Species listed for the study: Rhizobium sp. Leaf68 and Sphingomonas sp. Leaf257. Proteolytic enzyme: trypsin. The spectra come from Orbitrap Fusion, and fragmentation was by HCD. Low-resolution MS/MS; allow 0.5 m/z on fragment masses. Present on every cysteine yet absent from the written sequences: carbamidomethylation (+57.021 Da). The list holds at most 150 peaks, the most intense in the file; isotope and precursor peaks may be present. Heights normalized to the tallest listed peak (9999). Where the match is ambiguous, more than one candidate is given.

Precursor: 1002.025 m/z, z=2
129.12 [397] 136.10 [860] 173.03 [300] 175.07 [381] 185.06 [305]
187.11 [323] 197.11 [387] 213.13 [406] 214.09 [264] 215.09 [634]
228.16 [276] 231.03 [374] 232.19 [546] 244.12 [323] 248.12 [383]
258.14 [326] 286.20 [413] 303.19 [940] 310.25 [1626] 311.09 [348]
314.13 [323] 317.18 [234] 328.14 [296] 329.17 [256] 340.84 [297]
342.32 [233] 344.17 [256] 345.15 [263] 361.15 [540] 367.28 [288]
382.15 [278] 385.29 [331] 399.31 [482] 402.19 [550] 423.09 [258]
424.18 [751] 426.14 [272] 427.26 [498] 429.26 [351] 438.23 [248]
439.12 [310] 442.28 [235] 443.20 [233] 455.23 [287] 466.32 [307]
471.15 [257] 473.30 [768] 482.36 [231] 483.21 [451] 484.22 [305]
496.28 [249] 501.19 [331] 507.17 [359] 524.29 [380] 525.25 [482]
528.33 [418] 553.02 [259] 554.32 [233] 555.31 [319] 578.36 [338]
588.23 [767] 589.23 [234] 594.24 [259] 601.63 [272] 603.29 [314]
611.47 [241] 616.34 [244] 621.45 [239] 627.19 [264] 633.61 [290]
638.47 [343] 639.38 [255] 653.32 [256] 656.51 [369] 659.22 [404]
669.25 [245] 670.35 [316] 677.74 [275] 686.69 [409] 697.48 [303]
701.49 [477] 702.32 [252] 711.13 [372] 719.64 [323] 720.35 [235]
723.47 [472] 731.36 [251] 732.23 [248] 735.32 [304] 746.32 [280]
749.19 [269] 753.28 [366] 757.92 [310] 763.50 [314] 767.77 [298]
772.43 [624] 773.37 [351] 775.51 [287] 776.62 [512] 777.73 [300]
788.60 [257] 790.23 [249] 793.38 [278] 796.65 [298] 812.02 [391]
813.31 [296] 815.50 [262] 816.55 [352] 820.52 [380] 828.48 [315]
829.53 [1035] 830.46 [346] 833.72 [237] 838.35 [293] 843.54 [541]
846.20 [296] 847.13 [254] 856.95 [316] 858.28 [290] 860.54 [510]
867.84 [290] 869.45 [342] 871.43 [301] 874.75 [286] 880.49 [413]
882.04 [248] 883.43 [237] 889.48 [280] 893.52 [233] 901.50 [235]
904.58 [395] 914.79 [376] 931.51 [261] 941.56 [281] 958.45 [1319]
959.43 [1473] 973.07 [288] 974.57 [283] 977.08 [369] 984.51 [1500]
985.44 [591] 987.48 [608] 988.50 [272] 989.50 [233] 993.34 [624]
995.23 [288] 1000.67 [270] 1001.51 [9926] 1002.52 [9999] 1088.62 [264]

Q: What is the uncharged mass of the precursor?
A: By the relation M = (m/z − 1.00728) × 2, M is 2002.035 Da.

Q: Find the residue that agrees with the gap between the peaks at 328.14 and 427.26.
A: The gap comes to 99.12. The residue that fits is valine (V), residue mass 99.07.

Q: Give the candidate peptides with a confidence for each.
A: LTIVGATSGDTGSAAIDAVAGR
Estimated probability: 99%
Other candidates: n/a

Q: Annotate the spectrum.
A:
y(1) 175.07
y(2) 232.19
y(3) 303.19
y(4) 402.19
y(5) 473.30
y(6) 588.23
y(8) 772.43
y(9) 843.54
y(11) 987.48
y(12) 1088.62
b(2) 215.09
b(3) 328.14
b(4) 427.26
b(6) 555.31
y(5)-H2O 455.23
b(2)-H2O 197.11
b(3)-H2O 310.25
b(5)-H2O 466.32
a(2) 187.11
a(4) 399.31
prec-H2O^2+ 993.34
y(6) isotope 589.23
y(8) isotope 773.37

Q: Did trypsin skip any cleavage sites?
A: No site was missed.

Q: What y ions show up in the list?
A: y1, y2, y3, y4, y5, y6, y8, y9, y11 and y12.

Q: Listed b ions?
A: b2, b3, b4 and b6.